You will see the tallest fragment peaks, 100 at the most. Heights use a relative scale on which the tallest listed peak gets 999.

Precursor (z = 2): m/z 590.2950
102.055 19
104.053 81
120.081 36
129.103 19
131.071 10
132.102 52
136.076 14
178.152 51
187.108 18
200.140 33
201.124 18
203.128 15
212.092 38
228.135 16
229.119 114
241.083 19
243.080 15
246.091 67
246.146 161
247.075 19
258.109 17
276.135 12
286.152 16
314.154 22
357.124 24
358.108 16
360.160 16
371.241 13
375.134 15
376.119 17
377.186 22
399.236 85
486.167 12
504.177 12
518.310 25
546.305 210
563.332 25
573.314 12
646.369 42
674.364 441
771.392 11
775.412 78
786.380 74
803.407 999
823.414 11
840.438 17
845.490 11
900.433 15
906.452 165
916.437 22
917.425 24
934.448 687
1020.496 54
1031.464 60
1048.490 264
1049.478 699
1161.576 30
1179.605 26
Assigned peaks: 102.055 is E immonium | 104.053 is M immonium | 120.081 is F immonium | 132.102 is y1 | 228.135 is y2-H2O | 229.119 is y2-NH3 | 246.091 is internal MN | 246.146 is y2 | 258.109 is internal QE | 276.135 is internal FQ | 286.152 is b2 | 357.124 is internal EMN-H2O | 360.160 is y3-NH3 | 371.241 is a3 | 375.134 is internal EMN | 377.186 is y3 | 399.236 is b3 | 518.310 is a4 | 546.305 is b4 | 646.369 is a5 | 674.364 is b5 | 775.412 is a6 | 786.380 is b6-NH3 | 803.407 is b6 | 906.452 is a7 | 916.437 is b7-H2O | 917.425 is b7-NH3 | 934.448 is b7 | 1020.496 is a8 | 1031.464 is b8-NH3 | 1048.490 is b8
Peptide matches:
1) RELFQEMNI (prob. 0.99)
PTMs: none | Elemental formula: C51H82N14O16S | Mass error: +0.0 ppm | Backbone bonds with an ion: 7 of 8 | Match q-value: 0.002

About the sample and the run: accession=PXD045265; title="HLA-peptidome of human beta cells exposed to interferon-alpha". organism=Homo sapiens. Immunopeptidomics of the human ECN90 beta-cell line, resting or exposed to interferon-alpha, to see how the cytokine changes the HLA class I peptide repertoire. Only interferon-alpha-treated runs are present in this subset, with biological replicates split into odd and even HPLC fractions. Sample conditions: strain: ECN90 beta-cell line; material: pancreatic beta cells; treatment: interferon-alpha; fraction: odd HPLC fractions pool. Sample preparation did not include digestion with a protease. The experiment used Q Exactive HF as its mass spectrometer.